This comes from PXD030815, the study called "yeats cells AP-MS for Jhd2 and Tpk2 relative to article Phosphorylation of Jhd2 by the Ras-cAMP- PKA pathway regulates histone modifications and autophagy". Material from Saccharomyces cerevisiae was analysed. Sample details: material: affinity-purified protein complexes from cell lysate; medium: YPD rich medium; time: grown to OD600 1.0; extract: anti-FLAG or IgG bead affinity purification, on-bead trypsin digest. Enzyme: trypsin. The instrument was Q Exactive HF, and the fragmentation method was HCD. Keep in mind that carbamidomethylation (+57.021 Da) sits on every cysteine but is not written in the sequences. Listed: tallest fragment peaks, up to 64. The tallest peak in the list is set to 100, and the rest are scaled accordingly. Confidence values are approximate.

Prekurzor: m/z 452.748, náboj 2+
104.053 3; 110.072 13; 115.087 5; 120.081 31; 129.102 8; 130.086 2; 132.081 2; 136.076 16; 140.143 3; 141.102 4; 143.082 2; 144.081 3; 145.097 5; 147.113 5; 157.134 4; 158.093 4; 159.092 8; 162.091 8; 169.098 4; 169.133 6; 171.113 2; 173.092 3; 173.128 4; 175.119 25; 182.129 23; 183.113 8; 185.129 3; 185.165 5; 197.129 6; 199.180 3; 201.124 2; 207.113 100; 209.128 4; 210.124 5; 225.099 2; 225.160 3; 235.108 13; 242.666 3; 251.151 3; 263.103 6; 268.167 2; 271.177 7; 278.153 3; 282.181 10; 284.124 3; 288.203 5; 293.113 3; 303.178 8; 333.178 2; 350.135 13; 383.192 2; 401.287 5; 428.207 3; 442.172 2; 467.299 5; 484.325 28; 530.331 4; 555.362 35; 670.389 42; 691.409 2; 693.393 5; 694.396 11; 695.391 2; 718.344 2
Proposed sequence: SFDAPVIR, 0.98
Matched intensity: 61%
Bond coverage: 5 of 7
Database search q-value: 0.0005
Species: Saccharomyces cerevisiae
Specificity: one end was not made by the enzyme
Labelled peaks: y1 +R (175.119), y2 +I (288.203), y4 +PV (484.325), y4(2+) (242.666), y5 +A (555.362), y6 +D (670.389), b2 +SF (235.108), b3 +D (350.135), y1-NH3 (158.093), y2-NH3 (271.177), y4-NH3 (467.299), a2 (207.113), AP-CO internal (141.102), AP internal (169.098), PV-CO internal (169.133), PV internal (197.129), FD internal (263.103), APV internal (268.167), DAP internal (284.124), DAPV internal (383.192), imm(F) (120.081)